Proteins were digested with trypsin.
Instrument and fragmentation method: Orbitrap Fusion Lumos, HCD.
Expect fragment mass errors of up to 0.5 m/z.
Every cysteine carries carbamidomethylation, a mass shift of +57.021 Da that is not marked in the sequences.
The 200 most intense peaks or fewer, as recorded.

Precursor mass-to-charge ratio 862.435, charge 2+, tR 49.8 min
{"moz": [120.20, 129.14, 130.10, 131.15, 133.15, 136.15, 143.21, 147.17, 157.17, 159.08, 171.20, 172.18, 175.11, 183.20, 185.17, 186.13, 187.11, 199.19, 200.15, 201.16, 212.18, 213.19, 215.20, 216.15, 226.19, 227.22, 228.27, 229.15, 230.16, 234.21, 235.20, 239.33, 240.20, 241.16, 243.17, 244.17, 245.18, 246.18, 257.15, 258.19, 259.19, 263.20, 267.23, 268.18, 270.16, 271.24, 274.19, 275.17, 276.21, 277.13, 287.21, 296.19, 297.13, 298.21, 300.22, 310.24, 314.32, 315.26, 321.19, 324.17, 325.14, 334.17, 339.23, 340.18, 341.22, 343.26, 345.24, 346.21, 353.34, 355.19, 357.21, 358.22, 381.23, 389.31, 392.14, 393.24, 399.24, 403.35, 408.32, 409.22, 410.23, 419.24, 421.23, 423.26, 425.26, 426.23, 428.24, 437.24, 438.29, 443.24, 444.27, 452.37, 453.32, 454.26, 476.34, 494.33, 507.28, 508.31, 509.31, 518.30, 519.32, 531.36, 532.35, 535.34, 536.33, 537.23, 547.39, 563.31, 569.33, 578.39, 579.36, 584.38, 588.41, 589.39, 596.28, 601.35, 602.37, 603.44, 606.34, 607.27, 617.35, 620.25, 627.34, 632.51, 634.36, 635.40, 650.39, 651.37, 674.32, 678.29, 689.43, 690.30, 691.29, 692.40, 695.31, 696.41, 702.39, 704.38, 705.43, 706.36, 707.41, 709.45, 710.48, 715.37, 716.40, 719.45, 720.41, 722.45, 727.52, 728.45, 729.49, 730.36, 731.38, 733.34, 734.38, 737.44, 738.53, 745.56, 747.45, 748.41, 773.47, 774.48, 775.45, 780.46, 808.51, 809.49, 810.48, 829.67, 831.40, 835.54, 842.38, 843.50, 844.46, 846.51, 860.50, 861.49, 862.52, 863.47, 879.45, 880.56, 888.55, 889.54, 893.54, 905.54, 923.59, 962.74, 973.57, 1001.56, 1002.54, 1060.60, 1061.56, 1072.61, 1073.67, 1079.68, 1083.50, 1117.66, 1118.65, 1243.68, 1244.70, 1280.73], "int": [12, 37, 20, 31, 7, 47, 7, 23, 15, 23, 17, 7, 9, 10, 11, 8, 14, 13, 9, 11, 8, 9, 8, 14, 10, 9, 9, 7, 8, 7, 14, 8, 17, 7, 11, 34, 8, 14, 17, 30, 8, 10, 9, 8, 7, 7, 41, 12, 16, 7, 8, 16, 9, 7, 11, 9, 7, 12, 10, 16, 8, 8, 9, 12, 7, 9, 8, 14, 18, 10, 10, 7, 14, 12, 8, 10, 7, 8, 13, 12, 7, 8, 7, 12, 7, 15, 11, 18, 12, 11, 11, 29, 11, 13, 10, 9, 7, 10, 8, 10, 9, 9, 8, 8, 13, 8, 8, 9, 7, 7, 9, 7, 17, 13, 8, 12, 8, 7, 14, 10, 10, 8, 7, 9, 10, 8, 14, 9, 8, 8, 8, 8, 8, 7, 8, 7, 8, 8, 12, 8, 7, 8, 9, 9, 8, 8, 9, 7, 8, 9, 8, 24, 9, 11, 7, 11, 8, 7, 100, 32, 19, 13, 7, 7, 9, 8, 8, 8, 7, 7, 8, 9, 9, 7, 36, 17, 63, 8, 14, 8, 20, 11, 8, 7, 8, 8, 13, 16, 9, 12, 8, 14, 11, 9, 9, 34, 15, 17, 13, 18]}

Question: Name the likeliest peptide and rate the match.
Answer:
1. SVGAEYGSILPNQNFK	almost certain, 99%

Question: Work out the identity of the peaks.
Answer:
mz,ion
147.17,y1
408.32,y3
536.33,y4
650.39,y5
747.45,y6
973.57,y8
1060.60,y9
1117.66,y10
1280.73,y11
187.11,b2
244.17,b3
315.26,b4
444.27,b5
129.14,y1-18
276.21,y2-18
518.30,y4-18
730.36,y6-17
843.50,y7-17
226.19,b3-18
426.23,b5-18
733.34,b8-18
846.51,b9-18
159.08,a2
216.15,a3
287.21,a4
579.36,a6
120.20,Imm-F
136.15,Imm-Y
731.38,y6-17 isotope
748.41,y6 isotope
1061.56,y9 isotope
1118.65,y10 isotope